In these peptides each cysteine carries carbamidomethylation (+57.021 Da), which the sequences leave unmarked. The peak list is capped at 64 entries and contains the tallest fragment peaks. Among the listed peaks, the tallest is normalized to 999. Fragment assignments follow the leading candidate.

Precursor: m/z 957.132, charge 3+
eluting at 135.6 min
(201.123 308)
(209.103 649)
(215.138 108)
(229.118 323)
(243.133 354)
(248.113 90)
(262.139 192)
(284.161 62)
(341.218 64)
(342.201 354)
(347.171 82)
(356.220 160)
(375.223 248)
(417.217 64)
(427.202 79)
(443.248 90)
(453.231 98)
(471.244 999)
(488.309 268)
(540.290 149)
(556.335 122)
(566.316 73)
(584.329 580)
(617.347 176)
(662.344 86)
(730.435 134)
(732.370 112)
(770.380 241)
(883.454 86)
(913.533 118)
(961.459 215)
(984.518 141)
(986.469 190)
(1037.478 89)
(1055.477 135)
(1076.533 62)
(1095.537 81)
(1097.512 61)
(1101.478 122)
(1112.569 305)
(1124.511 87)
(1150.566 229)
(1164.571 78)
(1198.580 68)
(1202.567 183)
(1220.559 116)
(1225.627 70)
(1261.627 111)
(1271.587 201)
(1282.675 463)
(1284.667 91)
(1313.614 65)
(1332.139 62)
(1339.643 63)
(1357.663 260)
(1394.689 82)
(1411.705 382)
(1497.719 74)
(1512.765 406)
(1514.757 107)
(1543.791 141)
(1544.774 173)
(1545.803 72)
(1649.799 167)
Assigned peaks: 427.202 = y3; 540.290 = y4; 770.380 = y6; 883.454 = y7; 984.518 = y8; 1112.569 = y9; 1282.675 = y11; 1411.705 = y12; 1512.765 = y13; 1649.799 = y14; 209.103 = b2; 229.118 = b4^2; 986.469 = b9; 1220.559 = b11; 262.139 = y4-NH3^2; 1095.537 = y9-NH3; 1394.689 = y12-NH3; 1198.580 = y21-NH3^2; 1357.663 = y24-H2O^2; 1055.477 = b10-H2O; 1202.567 = b11-H2O; 1339.643 = b24-NH3^2; 215.138 = TI internal; 243.133 = LE internal
Peptide call: HATFDTALESFHTEGIQTITELHDR (confidence 0.99)
Modifications: none
Elemental formula: C125H189N35O43
Calculated monoisotopic mass: 2868.3678 Da
Protein match: Spectrin alpha chain (A0A5K4F8H0)
Position in protein: 1965-1989
Order taken from the database: H1-A2, T3-F4, D5-E9, S10-F11, G15-I16, T20-E21, H23-R25

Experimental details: The material is from Schistosoma mansoni. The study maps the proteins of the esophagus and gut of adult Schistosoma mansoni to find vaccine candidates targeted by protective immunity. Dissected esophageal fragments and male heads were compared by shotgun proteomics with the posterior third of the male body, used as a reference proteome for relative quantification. Digestion protease: trypsin.